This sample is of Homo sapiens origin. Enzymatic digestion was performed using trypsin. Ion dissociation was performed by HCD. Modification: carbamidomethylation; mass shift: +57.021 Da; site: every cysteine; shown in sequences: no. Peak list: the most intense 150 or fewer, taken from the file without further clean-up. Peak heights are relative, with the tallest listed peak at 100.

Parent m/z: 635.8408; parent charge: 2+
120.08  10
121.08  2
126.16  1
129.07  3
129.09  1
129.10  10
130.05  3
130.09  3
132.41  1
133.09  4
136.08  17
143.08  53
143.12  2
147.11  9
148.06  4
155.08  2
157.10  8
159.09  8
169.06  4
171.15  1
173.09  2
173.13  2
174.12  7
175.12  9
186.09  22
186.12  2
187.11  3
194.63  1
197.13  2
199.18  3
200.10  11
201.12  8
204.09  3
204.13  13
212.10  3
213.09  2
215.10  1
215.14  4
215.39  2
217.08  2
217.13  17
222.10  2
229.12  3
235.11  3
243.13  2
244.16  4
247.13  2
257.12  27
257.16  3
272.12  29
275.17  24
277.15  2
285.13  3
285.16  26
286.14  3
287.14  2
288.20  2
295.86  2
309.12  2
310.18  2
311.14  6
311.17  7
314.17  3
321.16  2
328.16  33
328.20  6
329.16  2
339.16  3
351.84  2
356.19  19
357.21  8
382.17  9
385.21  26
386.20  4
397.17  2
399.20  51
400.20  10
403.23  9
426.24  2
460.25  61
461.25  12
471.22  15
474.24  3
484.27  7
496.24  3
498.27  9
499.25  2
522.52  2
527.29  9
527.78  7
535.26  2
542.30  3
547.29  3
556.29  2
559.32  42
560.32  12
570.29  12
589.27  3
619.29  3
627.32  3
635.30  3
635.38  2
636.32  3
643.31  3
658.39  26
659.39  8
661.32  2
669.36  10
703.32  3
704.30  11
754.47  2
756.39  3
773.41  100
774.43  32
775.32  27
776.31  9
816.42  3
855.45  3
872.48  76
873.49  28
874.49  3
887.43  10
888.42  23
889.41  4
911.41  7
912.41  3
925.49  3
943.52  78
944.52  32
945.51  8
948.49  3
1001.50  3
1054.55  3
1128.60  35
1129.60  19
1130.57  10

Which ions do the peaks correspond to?
147.11: y(1) +K, 204.13: y(2) +G, 275.17: y(3) +A, 403.23: y(4) +Q, 460.25: y(5) +G, 559.32: y(6) +V, 658.39: y(7) +V, 773.41: y(8) +D, 872.48: y(9) +V, 943.52: y(10) +A, 1128.60: y(12) +GQ, 143.08: b(1) +(+43.01)-V, 200.10: b(2) +G, 328.16: b(3) +Q, 399.20: b(4) +A, 129.10: y(1)-H2O, 130.09: y(1)-NH3, 186.12: y(2)-H2O, 187.11: y(2)-NH3, 257.16: y(3)-H2O, 386.20: y(4)-NH3, 542.30: y(6)-NH3, 756.39: y(8)-NH3, 855.45: y(9)-NH3, 1054.55: y(11)-NH3, 527.29: y(11)-H2O++, 527.78: y(11)-NH3++, 556.29: y(12)-NH3++, 311.14: b(3)-NH3, 382.17: b(4)-NH3, 129.07: internal AG, 157.10: internal VG, 186.09: internal GQ, 215.10: internal VD, 257.12: internal GQA, 285.16: internal VGQ, 286.14: internal AVD, 314.17: internal VDV, 356.19: internal GQAV, 385.21: internal AVDV, 329.16: b(3) M+1, 400.20: b(4) M+1, 461.25: y(5) M+1, 560.32: y(6) M+1, 659.39: y(7) M+1, 873.49: y(9) M+1, 874.49: y(9) M+2, 944.52: y(10) M+1, 945.51: y(10) M+2, 1129.60: y(12) M+1

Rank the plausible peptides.
(+43.01)-VGQAVDVVGQAGK - firm